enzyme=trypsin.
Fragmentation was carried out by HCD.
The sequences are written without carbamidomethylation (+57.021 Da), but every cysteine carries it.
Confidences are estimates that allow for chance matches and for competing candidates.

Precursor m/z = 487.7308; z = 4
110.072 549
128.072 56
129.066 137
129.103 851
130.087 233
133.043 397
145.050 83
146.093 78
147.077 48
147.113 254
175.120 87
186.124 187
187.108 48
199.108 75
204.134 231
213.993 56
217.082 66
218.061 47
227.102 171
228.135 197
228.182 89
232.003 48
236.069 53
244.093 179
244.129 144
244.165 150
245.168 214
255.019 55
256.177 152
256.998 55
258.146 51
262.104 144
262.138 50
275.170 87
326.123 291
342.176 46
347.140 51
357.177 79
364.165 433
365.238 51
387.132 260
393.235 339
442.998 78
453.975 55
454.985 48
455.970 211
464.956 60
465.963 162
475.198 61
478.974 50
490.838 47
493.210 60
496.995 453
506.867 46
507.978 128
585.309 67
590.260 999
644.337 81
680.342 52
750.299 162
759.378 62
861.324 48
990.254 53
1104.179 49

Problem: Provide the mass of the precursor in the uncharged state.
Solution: With 1.00728 as the proton mass, (m/z − 1.00728) × 4 = 1946.894 Da.

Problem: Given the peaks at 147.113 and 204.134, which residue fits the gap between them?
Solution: Here the gap is 57.021, a match for glycine (G) with its residue mass of 57.021.

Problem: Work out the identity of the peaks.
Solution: {"y1": 147.113, "y2": 204.134, "y3": 364.165, "y4": 493.210, "y5": 590.260, "y6": 750.299, "b2": 256.177, "b3": 393.235, "b6": 680.342, "y1-H2O": 129.103, "y1-NH3": 130.087, "y2-H2O": 186.124, "y2-NH3": 187.108, "y3-NH3": 347.140, "y4-H2O": 475.198, "y7-NH3": 861.324, "a2": 228.182, "a3": 365.238, "int CPE": 387.132, "Imm-H": 110.072, "Imm-C(cam)": 133.043}

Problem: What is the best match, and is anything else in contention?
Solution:
#1 RVHTGERPHQCPECGK 99%